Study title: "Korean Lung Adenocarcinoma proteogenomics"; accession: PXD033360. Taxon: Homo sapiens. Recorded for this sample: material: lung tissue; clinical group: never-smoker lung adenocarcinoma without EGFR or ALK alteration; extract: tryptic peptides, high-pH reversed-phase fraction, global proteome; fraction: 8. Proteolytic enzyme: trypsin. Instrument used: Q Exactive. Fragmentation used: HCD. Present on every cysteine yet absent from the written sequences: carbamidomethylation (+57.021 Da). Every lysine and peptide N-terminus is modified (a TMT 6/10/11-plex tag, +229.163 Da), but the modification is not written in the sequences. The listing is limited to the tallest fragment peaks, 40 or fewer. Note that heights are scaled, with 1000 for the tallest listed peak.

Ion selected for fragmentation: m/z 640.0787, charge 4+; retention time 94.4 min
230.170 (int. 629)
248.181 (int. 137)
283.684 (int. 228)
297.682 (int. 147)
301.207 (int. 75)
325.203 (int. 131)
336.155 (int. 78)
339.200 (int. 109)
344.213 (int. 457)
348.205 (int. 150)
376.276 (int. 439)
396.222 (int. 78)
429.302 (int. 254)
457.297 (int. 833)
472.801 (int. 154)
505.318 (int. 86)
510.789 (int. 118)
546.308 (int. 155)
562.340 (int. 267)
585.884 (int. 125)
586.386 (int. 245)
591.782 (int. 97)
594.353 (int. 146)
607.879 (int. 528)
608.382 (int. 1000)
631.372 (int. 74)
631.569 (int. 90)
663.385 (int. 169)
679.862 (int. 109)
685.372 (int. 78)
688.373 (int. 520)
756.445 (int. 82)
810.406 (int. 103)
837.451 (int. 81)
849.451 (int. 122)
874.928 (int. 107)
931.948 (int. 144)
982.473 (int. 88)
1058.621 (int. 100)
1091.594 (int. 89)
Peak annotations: 376.276 is y1 +K, 505.318 is y2 +E, 562.340 is y3 +G, 663.385 is y4 +T, 849.451 is y6 +GE, 688.373 is y10(2+), 810.406 is y12(2+) +ED, 874.928 is y13(2+) +E, 931.948 is y14(2+) +N, 982.473 is y15(2+) +T, 344.213 is b1 +N, 457.297 is b2 +I, 594.353 is b3 +H, 297.682 is b3(2+), 348.205 is b4(2+) +T, 591.782 is b8(2+), 679.862 is y10-17(2+), 339.200 is b4-18(2+), 396.222 is b5-18(2+), 429.302 is a2, 230.170 is whole tag
Peptide call: NIHTNEEDQRIEGETGEK
Chance of being right: 99%
Other possibilities: none found
Elemental formula: C100[13C]8H175N29[15N]2O40
Theoretical neutral mass: 2556.2822 Da
Species: Homo sapiens
Residues whose order the peaks leave open: E7-D8, Q9-E12, G13-E14